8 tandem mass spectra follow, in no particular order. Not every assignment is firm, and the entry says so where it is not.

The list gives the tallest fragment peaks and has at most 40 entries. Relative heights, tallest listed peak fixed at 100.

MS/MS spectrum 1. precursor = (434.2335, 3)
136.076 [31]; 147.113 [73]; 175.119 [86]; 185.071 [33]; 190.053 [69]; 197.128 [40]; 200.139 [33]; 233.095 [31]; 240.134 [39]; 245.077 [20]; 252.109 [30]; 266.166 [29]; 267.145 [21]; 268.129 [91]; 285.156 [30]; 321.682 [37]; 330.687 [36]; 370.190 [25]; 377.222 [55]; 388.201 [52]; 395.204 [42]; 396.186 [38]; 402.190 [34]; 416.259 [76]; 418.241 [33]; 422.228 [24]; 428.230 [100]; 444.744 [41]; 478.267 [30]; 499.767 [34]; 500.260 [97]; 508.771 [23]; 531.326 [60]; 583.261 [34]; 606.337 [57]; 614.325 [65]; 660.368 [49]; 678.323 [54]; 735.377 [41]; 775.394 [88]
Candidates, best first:
- QK(+27.99)QIDEIRDK - medium
- (+27.99)-QKQIDEIRDK - very low
Ions assigned, assuming the first:
136.076 [31] <unknown>; 147.113 [73] <y1+>; 175.119 [86] <unknown>; 185.071 [33] <unknown>; 190.053 [69] <unknown>; 197.128 [40] <unknown>; 200.139 [33] <unknown>; 233.095 [31] <unknown>; 240.134 [39] <unknown>; 245.077 [20] <internal DE>; 252.109 [30] <unknown>; 266.166 [29] <y4++>; 267.145 [21] <b2-H2O+>; 268.129 [91] <b2-NH3+>; 285.156 [30] <b2+>; 321.682 [37] <y5-H2O++>; 330.687 [36] <y5++>; 370.190 [25] <unknown>; 377.222 [55] <unknown>; 388.201 [52] <y6++>; 395.204 [42] <b3-H2O+>; 396.186 [38] <b3-NH3+>; 402.190 [34] <unknown>; 416.259 [76] <unknown>; 418.241 [33] <y3+>; 422.228 [24] <unknown>; 428.230 [100] <precursor-H2O+++>; 444.744 [41] <y7++>; 478.267 [30] <unknown>; 499.767 [34] <y8-H2O++>; 500.260 [97] <y8-NH3++>; 508.771 [23] <y8++>; 531.326 [60] <y4+>; 583.261 [34] <unknown>; 606.337 [57] <unknown>; 614.325 [65] <unknown>; 660.368 [49] <y5+>; 678.323 [54] <unknown>; 735.377 [41] <unknown>; 775.394 [88] <y6+>

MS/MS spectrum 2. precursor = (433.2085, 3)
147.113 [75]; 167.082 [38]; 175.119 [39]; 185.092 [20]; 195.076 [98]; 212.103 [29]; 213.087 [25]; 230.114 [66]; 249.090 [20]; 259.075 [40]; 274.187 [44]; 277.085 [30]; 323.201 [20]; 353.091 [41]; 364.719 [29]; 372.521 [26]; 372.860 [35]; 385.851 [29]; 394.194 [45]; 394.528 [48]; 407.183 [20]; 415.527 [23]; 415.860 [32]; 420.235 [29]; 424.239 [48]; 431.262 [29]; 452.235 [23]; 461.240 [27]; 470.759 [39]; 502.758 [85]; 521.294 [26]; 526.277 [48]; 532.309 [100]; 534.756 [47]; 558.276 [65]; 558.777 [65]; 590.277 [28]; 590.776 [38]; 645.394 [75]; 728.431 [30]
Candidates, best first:
- TQM(+15.99)EMLTK(+57.02)DK - very low
- TQM(+15.99)EM(+57.02)LTKDK - very low
Ions assigned, assuming the first:
147.113 [75] <y1+>; 167.082 [38] <unknown>; 175.119 [39] <unknown>; 185.092 [20] <unknown>; 195.076 [98] <unknown>; 212.103 [29] <b2-H2O+>; 213.087 [25] <b2-NH3+>; 230.114 [66] <b2+>; 249.090 [20] <unknown>; 259.075 [40] <unknown>; 274.187 [44] <unknown>; 277.085 [30] <unknown>; 323.201 [20] <unknown>; 353.091 [41] <unknown>; 364.719 [29] <unknown>; 372.521 [26] <unknown>; 372.860 [35] <unknown>; 385.851 [29] <unknown>; 394.194 [45] <unknown>; 394.528 [48] <unknown>; 407.183 [20] <unknown>; 415.527 [23] <unknown>; 415.860 [32] <unknown>; 420.235 [29] <unknown>; 424.239 [48] <unknown>; 431.262 [29] <unknown>; 452.235 [23] <y7-H2O++>; 461.240 [27] <y7++>; 470.759 [39] <unknown>; 502.758 [85] <y8-CH4SO++>; 521.294 [26] <unknown>; 526.277 [48] <unknown>; 532.309 [100] <unknown>; 534.756 [47] <y8++>; 558.276 [65] <unknown>; 558.777 [65] <unknown>; 590.277 [28] <y9-NH3++>; 590.776 [38] <y9-NH3++ isotope>; 645.394 [75] <unknown>; 728.431 [30] <unknown>

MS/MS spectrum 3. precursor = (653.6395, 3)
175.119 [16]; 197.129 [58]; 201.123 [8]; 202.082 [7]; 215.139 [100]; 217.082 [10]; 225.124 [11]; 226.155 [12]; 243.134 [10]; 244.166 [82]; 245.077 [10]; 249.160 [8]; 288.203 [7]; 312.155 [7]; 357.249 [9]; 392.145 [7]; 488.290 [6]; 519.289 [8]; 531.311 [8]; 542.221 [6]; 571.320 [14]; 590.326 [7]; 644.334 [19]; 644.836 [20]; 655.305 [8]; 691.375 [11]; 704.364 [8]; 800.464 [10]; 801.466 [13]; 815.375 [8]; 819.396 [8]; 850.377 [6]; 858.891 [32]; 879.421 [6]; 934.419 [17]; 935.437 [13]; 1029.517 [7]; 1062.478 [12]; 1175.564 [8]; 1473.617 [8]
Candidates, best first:
- EISNN(-17.03)DKLQDDSEMLPK - very low
- EISN(-17.03)NDKLQDDSEMLPK - very low
Ions assigned, assuming the first:
175.119 [16] <unknown>; 197.129 [58] <unknown>; 201.123 [8] <internal IS>; 202.082 [7] <internal SN>; 215.139 [100] <a2+>; 217.082 [10] <internal SE>; 225.124 [11] <b2-H2O+>; 226.155 [12] <y2-H2O+>; 243.134 [10] <b2+>; 244.166 [82] <y2+>; 245.077 [10] <unknown>; 249.160 [8] <unknown>; 288.203 [7] <unknown>; 312.155 [7] <b3-H2O+>; 357.249 [9] <y3+>; 392.145 [7] <unknown>; 488.290 [6] <y4+>; 519.289 [8] <unknown>; 531.311 [8] <unknown>; 542.221 [6] <unknown>; 571.320 [14] <unknown>; 590.326 [7] <unknown>; 644.334 [19] <unknown>; 644.836 [20] <unknown>; 655.305 [8] <unknown>; 691.375 [11] <unknown>; 704.364 [8] <y6+>; 800.464 [10] <unknown>; 801.466 [13] <unknown>; 815.375 [8] <y14++>; 819.396 [8] <y7+>; 850.377 [6] <y15-NH3++>; 858.891 [32] <y15++>; 879.421 [6] <b8-H2O+>; 934.419 [17] <y8+>; 935.437 [13] <unknown>; 1029.517 [7] <unknown>; 1062.478 [12] <y9+>; 1175.564 [8] <y10+>; 1473.617 [8] <unknown>

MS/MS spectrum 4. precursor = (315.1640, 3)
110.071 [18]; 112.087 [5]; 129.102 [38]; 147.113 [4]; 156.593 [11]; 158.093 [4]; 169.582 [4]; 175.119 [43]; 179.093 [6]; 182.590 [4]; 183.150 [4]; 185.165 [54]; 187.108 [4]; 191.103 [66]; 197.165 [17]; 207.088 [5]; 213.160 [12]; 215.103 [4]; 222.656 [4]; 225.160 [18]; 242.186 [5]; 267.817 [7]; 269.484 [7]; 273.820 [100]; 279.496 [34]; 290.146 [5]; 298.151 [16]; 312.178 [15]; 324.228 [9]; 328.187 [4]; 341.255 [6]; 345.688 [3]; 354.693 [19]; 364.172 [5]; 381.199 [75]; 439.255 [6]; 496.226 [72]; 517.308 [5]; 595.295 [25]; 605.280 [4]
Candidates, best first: unknown

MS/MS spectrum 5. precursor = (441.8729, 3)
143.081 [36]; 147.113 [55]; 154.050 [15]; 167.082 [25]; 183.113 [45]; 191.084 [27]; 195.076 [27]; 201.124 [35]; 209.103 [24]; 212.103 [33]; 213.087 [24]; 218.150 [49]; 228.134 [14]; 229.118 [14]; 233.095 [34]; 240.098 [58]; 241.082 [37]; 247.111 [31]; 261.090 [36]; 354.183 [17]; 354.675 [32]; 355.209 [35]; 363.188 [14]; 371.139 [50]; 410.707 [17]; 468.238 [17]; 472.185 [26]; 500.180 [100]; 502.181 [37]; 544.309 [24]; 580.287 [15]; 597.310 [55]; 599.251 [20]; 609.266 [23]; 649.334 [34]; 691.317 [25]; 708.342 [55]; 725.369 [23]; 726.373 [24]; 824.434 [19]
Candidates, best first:
- QEME(-18.01)VQNQHAK - fairly high
Modifications: dehydration on E4
Precursor mass error: -5.2 ppm
Cleavages seen: 7 of 10
Ions assigned:
143.081 [36] <unknown>; 147.113 [55] <y1+>; 154.050 [15] <unknown>; 167.082 [25] <unknown>; 183.113 [45] <unknown>; 191.084 [27] <unknown>; 195.076 [27] <unknown>; 201.124 [35] <y2-NH3+>; 209.103 [24] <internal HA>; 212.103 [33] <unknown>; 213.087 [24] <unknown>; 218.150 [49] <y2+>; 228.134 [14] <internal VQ>; 229.118 [14] <unknown>; 233.095 [34] <internal EM-CO>; 240.098 [58] <b2-H2O+>; 241.082 [37] <b2-NH3+>; 247.111 [31] <unknown>; 261.090 [36] <internal EM>; 354.183 [17] <unknown>; 354.675 [32] <y6-NH3++>; 355.209 [35] <y3+>; 363.188 [14] <y6++>; 371.139 [50] <b3-H2O+>; 410.707 [17] <unknown>; 468.238 [17] <y8++>; 472.185 [26] <a4+>; 500.180 [100] <b4+>; 502.181 [37] <unknown>; 544.309 [24] <unknown>; 580.287 [15] <y5-NH3+>; 597.310 [55] <y5+>; 599.251 [20] <b5+>; 609.266 [23] <unknown>; 649.334 [34] <unknown>; 691.317 [25] <unknown>; 708.342 [55] <y6-NH3+>; 725.369 [23] <y6+>; 726.373 [24] <unknown>; 824.434 [19] <y7+>

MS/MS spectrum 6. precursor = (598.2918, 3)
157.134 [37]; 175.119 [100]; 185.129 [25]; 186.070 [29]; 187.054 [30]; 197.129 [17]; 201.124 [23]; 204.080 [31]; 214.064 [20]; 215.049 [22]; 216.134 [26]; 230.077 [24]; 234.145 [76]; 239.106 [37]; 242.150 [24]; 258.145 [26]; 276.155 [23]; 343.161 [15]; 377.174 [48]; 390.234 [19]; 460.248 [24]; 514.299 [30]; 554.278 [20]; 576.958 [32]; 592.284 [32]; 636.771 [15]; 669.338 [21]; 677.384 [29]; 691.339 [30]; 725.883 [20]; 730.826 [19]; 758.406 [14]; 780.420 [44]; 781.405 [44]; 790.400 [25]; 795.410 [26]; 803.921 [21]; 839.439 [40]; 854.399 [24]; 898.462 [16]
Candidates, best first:
- C(+57.02)AE(-18.01)IDREM(+15.99)ISSLGVSK - very low
Ions assigned:
157.134 [37] <unknown>; 175.119 [100] <unknown>; 185.129 [25] <unknown>; 186.070 [29] <unknown>; 187.054 [30] <unknown>; 197.129 [17] <unknown>; 201.124 [23] <unknown>; 204.080 [31] <a2+>; 214.064 [20] <b2-H2O+>; 215.049 [22] <unknown>; 216.134 [26] <y2-H2O+>; 230.077 [24] <unknown>; 234.145 [76] <y2+>; 239.106 [37] <unknown>; 242.150 [24] <unknown>; 258.145 [26] <internal SLG>; 276.155 [23] <unknown>; 343.161 [15] <unknown>; 377.174 [48] <unknown>; 390.234 [19] <y4+>; 460.248 [24] <y9-H2O++>; 514.299 [30] <unknown>; 554.278 [20] <unknown>; 576.958 [32] <precursor-CH4SO+++>; 592.284 [32] <precursor-H2O+++>; 636.771 [15] <b11-H2O++>; 669.338 [21] <y12++>; 677.384 [29] <y7+>; 691.339 [30] <unknown>; 725.883 [20] <y13++>; 730.826 [19] <b13++>; 758.406 [14] <unknown>; 780.420 [44] <unknown>; 781.405 [44] <y14++>; 790.400 [25] <unknown>; 795.410 [26] <unknown>; 803.921 [21] <unknown>; 839.439 [40] <unknown>; 854.399 [24] <unknown>; 898.462 [16] <unknown>

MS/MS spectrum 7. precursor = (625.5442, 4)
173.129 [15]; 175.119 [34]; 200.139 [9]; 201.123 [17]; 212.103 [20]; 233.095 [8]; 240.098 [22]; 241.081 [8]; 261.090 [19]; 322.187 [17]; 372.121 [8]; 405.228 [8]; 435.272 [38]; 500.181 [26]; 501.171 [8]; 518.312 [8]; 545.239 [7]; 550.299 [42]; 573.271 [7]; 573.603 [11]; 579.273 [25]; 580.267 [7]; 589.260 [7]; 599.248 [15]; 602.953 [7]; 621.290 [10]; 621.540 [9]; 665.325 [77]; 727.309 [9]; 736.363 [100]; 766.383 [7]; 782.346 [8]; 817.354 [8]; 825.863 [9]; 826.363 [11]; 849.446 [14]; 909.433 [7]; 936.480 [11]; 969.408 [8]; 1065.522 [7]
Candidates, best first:
- QEMEVQNQHAKE(-18.01)ESLADDLFR - low
- QEME(-18.01)VQNQHAKEESLADDLFR - very low
- QEMEVQNQHAKEE(-18.01)SLADDLFR - very low
Ions assigned, assuming the first:
173.129 [15] <internal SL-CO>; 175.119 [34] <y1+>; 200.139 [9] <internal AK>; 201.123 [17] <internal SL>; 212.103 [20] <unknown>; 233.095 [8] <internal EM-CO>; 240.098 [22] <b2-H2O+>; 241.081 [8] <b2-NH3+>; 261.090 [19] <internal EM>; 322.187 [17] <y2+>; 372.121 [8] <b3-NH3+>; 405.228 [8] <unknown>; 435.272 [38] <y3+>; 500.181 [26] <b4-H2O+>; 501.171 [8] <unknown>; 518.312 [8] <unknown>; 545.239 [7] <unknown>; 550.299 [42] <y4+>; 573.271 [7] <unknown>; 573.603 [11] <unknown>; 579.273 [25] <unknown>; 580.267 [7] <y10-NH3++>; 589.260 [7] <b10-H2O++>; 599.248 [15] <b5-H2O+>; 602.953 [7] <unknown>; 621.290 [10] <precursor-NH3++++>; 621.540 [9] <precursor-NH3++++ isotope>; 665.325 [77] <y5+>; 727.309 [9] <b6-H2O+>; 736.363 [100] <y6+>; 766.383 [7] <unknown>; 782.346 [8] <b13++>; 817.354 [8] <b14-NH3++>; 825.863 [9] <b14++>; 826.363 [11] <b14++ isotope>; 849.446 [14] <y7+>; 909.433 [7] <unknown>; 936.480 [11] <y8+>; 969.408 [8] <b8-H2O+>; 1065.522 [7] <y9+>

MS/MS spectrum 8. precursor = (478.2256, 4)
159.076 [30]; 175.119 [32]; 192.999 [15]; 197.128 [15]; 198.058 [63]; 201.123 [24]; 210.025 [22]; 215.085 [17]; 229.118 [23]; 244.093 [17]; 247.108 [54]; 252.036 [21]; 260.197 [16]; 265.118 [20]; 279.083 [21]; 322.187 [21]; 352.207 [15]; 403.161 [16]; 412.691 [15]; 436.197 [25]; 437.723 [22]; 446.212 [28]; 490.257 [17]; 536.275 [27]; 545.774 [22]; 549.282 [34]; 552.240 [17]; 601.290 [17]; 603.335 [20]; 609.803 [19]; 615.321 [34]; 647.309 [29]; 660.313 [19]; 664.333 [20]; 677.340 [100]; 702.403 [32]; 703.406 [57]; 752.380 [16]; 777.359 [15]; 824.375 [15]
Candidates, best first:
- LDQEME(+57.02)QLNHHTTTR - very low
- LDQEM(+57.02)EQLNHHTTTR - very low
- LDQE(+57.02)MEQLNHHTTTR - very low
Ions assigned, assuming the first:
159.076 [30] <unknown>; 175.119 [32] <y1+>; 192.999 [15] <unknown>; 197.128 [15] <unknown>; 198.058 [63] <unknown>; 201.123 [24] <a2+>; 210.025 [22] <unknown>; 215.085 [17] <unknown>; 229.118 [23] <b2+>; 244.093 [17] <unknown>; 247.108 [54] <unknown>; 252.036 [21] <unknown>; 260.197 [16] <unknown>; 265.118 [20] <unknown>; 279.083 [21] <unknown>; 322.187 [21] <unknown>; 352.207 [15] <unknown>; 403.161 [16] <unknown>; 412.691 [15] <unknown>; 436.197 [25] <unknown>; 437.723 [22] <unknown>; 446.212 [28] <unknown>; 490.257 [17] <y8++>; 536.275 [27] <unknown>; 545.774 [22] <y9-NH3++>; 549.282 [34] <unknown>; 552.240 [17] <unknown>; 601.290 [17] <unknown>; 603.335 [20] <unknown>; 609.803 [19] <unknown>; 615.321 [34] <y5+>; 647.309 [29] <unknown>; 660.313 [19] <unknown>; 664.333 [20] <unknown>; 677.340 [100] <unknown>; 702.403 [32] <unknown>; 703.406 [57] <unknown>; 752.380 [16] <y6+>; 777.359 [15] <y12++>; 824.375 [15] <unknown>

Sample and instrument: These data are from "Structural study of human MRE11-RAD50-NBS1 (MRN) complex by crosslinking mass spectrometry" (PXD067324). The sample is from Homo sapiens. Crosslinking mass spectrometry of purified recombinant human MRE11-RAD50-NBS1 (MRN) complex bound to DNA in the presence of ATM, to support cryo-EM structural models of DNA end sensing. One crosslinked gel sample was injected twice with two stepped collision energy settings. Proteolytic enzyme: trypsin. Which instrument? Orbitrap Exploris 480. The peak lists were processed by MaxQuant, which moves fragments of known charge to their 1+ m/z.